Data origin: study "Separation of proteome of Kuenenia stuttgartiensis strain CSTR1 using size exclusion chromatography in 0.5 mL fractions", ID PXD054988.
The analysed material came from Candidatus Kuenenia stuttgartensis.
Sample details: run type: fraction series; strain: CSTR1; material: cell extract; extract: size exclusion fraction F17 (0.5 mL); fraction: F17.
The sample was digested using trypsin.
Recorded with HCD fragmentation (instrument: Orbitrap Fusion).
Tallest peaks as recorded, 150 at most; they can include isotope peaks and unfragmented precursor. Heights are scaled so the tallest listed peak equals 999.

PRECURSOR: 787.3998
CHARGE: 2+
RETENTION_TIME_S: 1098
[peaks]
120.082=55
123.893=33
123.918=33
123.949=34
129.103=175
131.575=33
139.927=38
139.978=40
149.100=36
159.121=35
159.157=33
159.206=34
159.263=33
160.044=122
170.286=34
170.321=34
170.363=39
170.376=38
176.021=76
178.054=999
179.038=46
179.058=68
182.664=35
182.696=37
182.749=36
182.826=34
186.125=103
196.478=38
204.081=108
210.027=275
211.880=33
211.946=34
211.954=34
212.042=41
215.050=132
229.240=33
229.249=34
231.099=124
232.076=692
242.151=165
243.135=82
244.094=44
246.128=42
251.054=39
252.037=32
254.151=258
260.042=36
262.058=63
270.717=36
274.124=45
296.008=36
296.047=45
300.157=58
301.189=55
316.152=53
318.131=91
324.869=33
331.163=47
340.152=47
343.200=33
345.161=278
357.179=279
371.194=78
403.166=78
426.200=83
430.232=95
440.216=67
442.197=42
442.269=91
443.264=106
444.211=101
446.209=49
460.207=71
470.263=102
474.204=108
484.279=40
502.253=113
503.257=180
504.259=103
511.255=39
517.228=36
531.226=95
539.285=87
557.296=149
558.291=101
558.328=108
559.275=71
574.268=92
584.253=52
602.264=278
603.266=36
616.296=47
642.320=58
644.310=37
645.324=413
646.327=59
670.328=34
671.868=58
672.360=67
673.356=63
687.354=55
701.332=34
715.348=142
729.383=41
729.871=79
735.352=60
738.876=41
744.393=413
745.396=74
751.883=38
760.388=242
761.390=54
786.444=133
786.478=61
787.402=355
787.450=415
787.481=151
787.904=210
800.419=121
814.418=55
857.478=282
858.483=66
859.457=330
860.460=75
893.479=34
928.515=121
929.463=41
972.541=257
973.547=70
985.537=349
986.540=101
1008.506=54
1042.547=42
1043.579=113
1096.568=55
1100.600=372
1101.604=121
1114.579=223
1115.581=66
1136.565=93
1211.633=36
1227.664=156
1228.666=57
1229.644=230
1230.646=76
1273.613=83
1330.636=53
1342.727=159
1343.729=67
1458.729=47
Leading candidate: AC(cam)LEGAIVSDKEGKP, almost certain
Monoisotopic mass: 1572.7818 Da | Error: +2.1 ppm | Bond coverage: 13 of 14 | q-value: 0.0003 | From protein: Dissimilatory sulfite reductase (Desulfoviridin), alpha and beta subunits (asrC, Q1Q5M8) | Position in protein: 182-196 | Protein's organism: Kuenenia stuttgartiensis
What each peak is:
204.081: a2
232.076: b2
242.151: int. GAI
300.157: int. LEG
301.189: y3
331.163: int. SDK
345.161: b3
371.194: int. LEGA
403.166: int. C(cam)LE
430.232: y4
443.264: int. KEGK
446.209: a4
460.207: int. SDKE
474.204: b4
531.226: b5
558.328: y5
574.268: a6
584.253: b6-H2O
602.264: b6
603.266: b6 13C
671.868: y13++
687.354: a7
715.348: b7
729.871: b14++
751.883: y14++
760.388: y7
761.390: y7 13C
787.402: precursor++
787.904: precursor++ 13C
814.418: b8
859.457: y8
860.460: y8 13C
972.541: y9
973.547: y9 13C
1043.579: y10
1100.600: y11
1101.604: y11 13C
1211.633: y12-H2O
1229.644: y12
1230.646: y12 13C
1273.613: b12
1330.636: b13
1342.727: y13
1343.729: y13 13C
1458.729: b14